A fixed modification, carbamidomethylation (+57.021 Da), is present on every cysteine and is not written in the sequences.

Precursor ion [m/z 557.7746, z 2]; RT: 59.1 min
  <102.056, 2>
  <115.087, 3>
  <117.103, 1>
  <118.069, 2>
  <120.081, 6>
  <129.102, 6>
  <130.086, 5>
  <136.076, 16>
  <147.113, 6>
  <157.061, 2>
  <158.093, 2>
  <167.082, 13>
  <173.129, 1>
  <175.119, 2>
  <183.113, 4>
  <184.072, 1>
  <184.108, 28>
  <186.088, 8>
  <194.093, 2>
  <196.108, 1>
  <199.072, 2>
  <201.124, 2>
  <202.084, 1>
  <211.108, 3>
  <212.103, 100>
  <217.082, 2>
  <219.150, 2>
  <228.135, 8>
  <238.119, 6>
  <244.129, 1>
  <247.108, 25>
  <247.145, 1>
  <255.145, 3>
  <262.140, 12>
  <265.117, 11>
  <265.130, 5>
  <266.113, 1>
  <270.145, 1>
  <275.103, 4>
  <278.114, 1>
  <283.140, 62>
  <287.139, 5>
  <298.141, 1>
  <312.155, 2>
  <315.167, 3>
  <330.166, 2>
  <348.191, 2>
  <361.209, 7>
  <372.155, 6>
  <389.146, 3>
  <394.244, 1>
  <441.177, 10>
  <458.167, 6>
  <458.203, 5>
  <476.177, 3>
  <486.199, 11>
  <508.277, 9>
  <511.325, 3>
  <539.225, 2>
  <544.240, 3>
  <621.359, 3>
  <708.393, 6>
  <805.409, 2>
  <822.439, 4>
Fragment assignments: {"147.113": "y1+ +K", "262.140": "y2+ +D", "361.209": "y3+ +V", "508.277": "y4+ +F", "621.359": "y5+ +L", "708.393": "y6+ +S", "822.439": "y7+ +N", "129.102": "y1-H2O+", "130.086": "y1-NH3+", "244.129": "y2-H2O+", "805.409": "y7-NH3+", "275.103": "b2-H2O+", "389.146": "b3-H2O+", "476.177": "b4-H2O+", "102.056": "a1+", "265.117": "a2+", "315.167": "internal NSL", "348.191": "internal SLF", "120.081": "imm. F", "136.076": "imm. Y"}
First choice: EYNSLFVDK
Estimated probability: 0.99
Runners-up: none in contention
PTMs: none
Theoretical neutral mass: 1113.5342 Da
Cleavages seen: 7 of 8
Protein: Plastidial pyruvate kinase 3, chloroplastic (PKP3, Q93Z53)
Position in protein: 149-157
Neutral mass: 1113.535 Da
Order not fixed by the main ion series: E1-Y2

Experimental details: The sample: organism: Arabidopsis thaliana; strain: Col-0; material: purified chloroplasts from rosette leaves; time: about 9 weeks after sowing; medium: potting mix, short day (10 h light); extract: PreOmics iST lysis, S-trap tryptic digest. Proteins were proteolysed with trypsin. The instrument was Q Exactive HF, and the fragmentation method was HCD.